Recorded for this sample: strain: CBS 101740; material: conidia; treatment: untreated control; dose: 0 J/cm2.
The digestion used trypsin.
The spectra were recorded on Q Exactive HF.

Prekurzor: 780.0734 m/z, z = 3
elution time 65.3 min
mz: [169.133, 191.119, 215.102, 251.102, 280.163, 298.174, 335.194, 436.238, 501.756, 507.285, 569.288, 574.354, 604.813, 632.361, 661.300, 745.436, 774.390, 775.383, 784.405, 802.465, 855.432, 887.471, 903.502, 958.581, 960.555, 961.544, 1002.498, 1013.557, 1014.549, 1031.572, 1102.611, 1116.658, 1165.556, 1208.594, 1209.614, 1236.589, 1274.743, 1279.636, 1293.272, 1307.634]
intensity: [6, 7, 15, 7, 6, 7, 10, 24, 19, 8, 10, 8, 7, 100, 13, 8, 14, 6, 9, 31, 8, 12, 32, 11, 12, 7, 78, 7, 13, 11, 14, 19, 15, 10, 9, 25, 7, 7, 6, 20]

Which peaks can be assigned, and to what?
335.194 y3 +STK
436.238 y4 +T
632.361 y6 +PV
745.436 y7 +I
802.465 y8 +G
903.502 y9 +T
1031.572 y10 +Q
1102.611 y11 +A
661.300 b6
774.390 b7 +L
887.471 b8 +L
1002.498 b9 +D
501.756 b9^2
1165.556 b10 +Y
1236.589 b11 +A
1307.634 b12 +A
1013.557 y10-H2O
1014.549 y10-NH3
507.285 y10-H2O^2
191.119 a2
1279.636 a12
280.163 internal PVT-H2O
298.174 internal PVT

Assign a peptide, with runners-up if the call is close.
FAGRNDLLDYAAQTGIPVTSTK
Probability correct: 0.99

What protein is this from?
Argininosuccinate synthase (ASPBRDRAFT_46323, A0A1L9UBH9), residues 155 to 176.

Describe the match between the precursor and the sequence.
The calculated m/z equals 780.0728; accordingly, the error equals +0.8 ppm.

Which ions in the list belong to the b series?
b6, b7, b8, b9, b10, b11 and b12.

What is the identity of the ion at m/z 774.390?
m/z 774.390, ion b7, the first 7 residues (FAGRNDL), charge 1+.